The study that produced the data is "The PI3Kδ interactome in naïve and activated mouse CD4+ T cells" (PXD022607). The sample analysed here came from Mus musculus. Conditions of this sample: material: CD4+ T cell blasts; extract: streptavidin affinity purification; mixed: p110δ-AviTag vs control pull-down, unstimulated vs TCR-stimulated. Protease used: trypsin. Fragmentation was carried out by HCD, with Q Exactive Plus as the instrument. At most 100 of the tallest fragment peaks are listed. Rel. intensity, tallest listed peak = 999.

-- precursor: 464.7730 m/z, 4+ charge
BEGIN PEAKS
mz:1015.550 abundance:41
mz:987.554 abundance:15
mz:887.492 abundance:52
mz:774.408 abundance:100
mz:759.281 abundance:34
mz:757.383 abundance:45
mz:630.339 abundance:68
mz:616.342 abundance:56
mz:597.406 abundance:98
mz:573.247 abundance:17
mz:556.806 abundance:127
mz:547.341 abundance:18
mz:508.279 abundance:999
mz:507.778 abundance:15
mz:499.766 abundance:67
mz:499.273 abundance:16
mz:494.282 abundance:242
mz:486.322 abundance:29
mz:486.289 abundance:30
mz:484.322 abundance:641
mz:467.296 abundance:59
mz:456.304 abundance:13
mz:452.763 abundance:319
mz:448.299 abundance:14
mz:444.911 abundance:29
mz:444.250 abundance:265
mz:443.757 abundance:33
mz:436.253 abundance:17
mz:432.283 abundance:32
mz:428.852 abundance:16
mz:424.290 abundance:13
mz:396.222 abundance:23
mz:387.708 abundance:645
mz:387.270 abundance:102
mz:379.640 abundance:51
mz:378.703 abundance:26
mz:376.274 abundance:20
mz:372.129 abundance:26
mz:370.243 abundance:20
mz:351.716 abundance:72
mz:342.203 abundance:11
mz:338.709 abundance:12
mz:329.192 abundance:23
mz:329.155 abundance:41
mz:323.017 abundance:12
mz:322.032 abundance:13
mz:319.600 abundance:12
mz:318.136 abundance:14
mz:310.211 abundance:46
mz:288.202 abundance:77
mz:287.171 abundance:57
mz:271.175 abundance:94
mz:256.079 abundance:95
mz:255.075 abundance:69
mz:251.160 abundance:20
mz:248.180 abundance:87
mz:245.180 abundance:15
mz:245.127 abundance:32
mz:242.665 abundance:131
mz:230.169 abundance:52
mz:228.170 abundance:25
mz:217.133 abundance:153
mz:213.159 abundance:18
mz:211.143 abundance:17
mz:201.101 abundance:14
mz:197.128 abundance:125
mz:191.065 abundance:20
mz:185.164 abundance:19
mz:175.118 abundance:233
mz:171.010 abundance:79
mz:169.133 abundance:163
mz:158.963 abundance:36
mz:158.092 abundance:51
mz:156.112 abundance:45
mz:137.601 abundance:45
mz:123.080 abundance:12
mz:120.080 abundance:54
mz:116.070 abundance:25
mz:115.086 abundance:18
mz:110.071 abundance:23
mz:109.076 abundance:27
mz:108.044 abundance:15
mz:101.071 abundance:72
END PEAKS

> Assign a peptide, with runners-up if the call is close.
#1 [TMT6plex]-RLC[Carbamidomethyl]DIQPFLPVLR (0.99)

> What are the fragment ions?
m/z 508.28: b6++
m/z 387.71: b4++
m/z 484.32: y4
m/z 444.25: b5++
m/z 175.12: y1
m/z 169.13: internal-PV-CO
m/z 217.13: internal-PF-CO
m/z 242.67: y4++
m/z 556.81: b7++
m/z 197.13: internal-PV
m/z 387.27: y3
m/z 774.41: b4
m/z 597.41: y5
m/z 271.18: y2-NH3
m/z 288.20: y2
m/z 101.07: imm. Q
m/z 630.34: b8++
m/z 499.77: b6-NH3++
m/z 467.30: y4-NH3
m/z 120.08: imm. F
m/z 230.17: intact tag
m/z 887.49: b5
m/z 158.09: y1-NH3
m/z 310.21: internal-LPV
m/z 757.38: b4-NH3
m/z 1015.55: b6
m/z 245.13: internal-PF
m/z 378.70: b4-H2O++
m/z 370.24: y3-NH3
m/z 185.16: internal-VL-CO
m/z 213.16: internal-VL
m/z 211.14: internal-LP
m/z 499.27: b6-H2O++
m/z 987.55: a6

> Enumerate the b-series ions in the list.
b4, b5, b6, b7 and b8.

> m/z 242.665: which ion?
Identity of m/z 242.665: y4++ - the last 4 residues (PVLR), charge 2+.